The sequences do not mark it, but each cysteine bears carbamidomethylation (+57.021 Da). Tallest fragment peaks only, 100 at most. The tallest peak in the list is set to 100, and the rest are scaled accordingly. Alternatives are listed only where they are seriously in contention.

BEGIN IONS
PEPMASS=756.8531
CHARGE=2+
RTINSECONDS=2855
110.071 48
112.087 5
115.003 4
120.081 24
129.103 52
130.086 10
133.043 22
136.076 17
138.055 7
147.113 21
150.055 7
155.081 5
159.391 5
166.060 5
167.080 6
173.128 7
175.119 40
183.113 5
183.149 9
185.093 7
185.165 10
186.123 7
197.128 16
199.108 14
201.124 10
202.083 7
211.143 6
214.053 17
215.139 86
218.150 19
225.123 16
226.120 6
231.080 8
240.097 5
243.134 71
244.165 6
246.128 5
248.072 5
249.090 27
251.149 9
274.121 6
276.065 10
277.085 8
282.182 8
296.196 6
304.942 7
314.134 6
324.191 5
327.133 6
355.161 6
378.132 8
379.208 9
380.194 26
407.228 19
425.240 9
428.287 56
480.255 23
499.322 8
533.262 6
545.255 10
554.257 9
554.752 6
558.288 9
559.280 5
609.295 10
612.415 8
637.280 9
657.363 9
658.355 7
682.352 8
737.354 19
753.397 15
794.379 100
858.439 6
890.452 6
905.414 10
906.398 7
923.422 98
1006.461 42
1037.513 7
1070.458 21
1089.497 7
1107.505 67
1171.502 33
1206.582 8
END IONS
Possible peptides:
* ELVTM[Oxidation]EGGAETGFR (confidence 99%)
Calculated mass: 1511.6926 Da | Precursor mass error: -0.6 ppm | Share of listed intensity explained: 54% | Backbone bonds with an ion: 10 of 13 | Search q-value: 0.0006 | Residues the ladder does not order: E1-L2, G8-A9, G12-F13
Annotated peaks:
175.119,y1
379.208,y3
480.255,y4
609.295,y5
737.354,y7
794.379,y8
923.422,y9
1070.458,y10
1171.502,y11
243.134,b2
905.414,y9-18
906.398,y9-17
1006.461,y10-64
1107.505,y11-64
225.123,b2-18
324.191,b3-18
425.240,b4-18
215.139,a2
173.128,int VT-28
183.113,int VT-18
201.124,int VT
231.080,int TM[Oxidation]-18
249.090,int TM[Oxidation]
277.085,int M[Oxidation]E
378.132,int TM[Oxidation]E
112.087,R-17 immonium
120.081,F immonium

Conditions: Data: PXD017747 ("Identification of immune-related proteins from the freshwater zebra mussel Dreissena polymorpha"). The specimen is from Dreissena polymorpha. Digestion was done with trypsin. These spectra were measured on Q Exactive HF.